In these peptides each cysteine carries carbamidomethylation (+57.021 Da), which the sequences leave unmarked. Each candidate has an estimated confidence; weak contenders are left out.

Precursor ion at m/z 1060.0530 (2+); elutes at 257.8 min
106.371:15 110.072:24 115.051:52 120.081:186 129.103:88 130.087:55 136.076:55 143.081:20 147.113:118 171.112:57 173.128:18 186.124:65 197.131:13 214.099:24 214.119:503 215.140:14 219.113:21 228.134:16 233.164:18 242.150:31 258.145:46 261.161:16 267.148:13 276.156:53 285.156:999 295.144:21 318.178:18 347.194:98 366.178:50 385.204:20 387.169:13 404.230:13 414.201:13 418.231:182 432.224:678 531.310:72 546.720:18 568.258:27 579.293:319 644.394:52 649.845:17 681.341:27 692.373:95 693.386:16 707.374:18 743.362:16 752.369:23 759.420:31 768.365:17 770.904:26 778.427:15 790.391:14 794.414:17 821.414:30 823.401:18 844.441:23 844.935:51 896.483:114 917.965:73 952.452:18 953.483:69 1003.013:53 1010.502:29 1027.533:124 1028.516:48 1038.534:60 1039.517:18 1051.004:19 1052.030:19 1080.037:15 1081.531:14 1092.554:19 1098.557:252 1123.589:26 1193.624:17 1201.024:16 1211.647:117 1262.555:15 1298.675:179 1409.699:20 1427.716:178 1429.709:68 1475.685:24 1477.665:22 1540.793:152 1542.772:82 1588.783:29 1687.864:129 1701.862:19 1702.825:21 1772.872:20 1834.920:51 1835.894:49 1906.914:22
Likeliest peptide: (+43.01)-AVAFFLESIAMHDIIAAEK 99%
Elemental formula: C97H151N23O28S
From protein: DNA-dependent protein kinase catalytic subunit (PRKDC, P78527)
Taxon: Homo sapiens
Precursor neutral mass: 2118.091 Da
Residues the ladder does not order: none
Fragment matches:
* 147.113 = y1
* 276.156 = y2
* 347.194 = y3
* 418.231 = y4
* 531.310 = y5
* 644.394 = y6
* 759.420 = y7
* 896.483 = y8
* 1027.533 = y9
* 1098.557 = y10
* 1211.647 = y11
* 1298.675 = y12
* 649.845 = y12 2+
* 1427.716 = y13
* 1540.793 = y14
* 770.904 = y14 2+
* 1687.864 = y15
* 844.441 = y15 2+
* 1834.920 = y16
* 917.965 = y16 2+
* 953.483 = y17 2+
* 1003.013 = y18 2+
* 115.051 = b1
* 214.119 = b2
* 285.156 = b3
* 432.224 = b4
* 579.293 = b5
* 692.373 = b6
* 821.414 = b7
* 1092.554 = b10
* 1475.685 = b13
* 1588.783 = b14
* 1701.862 = b15
* 1772.872 = b16
* 129.103 = y1-H2O
* 130.087 = y1-NH3
* 258.145 = y2-H2O
* 1010.502 = y9-NH3
* 1081.531 = y10-NH3
* 1193.624 = y11-H2O
* 1409.699 = y13-H2O
* 267.148 = b3-H2O
* 186.124 = a2
* 404.230 = a4
* 143.081 = internal AA
* 171.112 = internal VA
* 219.113 = internal AF
* 233.164 = internal FL-CO
* 261.161 = internal FL
* 295.144 = internal FF
* 318.178 = internal VAF
* 366.178 = internal AFF
* 385.204 = internal IAAE
* 110.072 = H immonium
* 120.081 = F immonium

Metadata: Species of origin: Homo sapiens. Conditions of this sample: material: cell line; strain: TOV112DR. For digestion, trypsin was used. These are HCD spectra.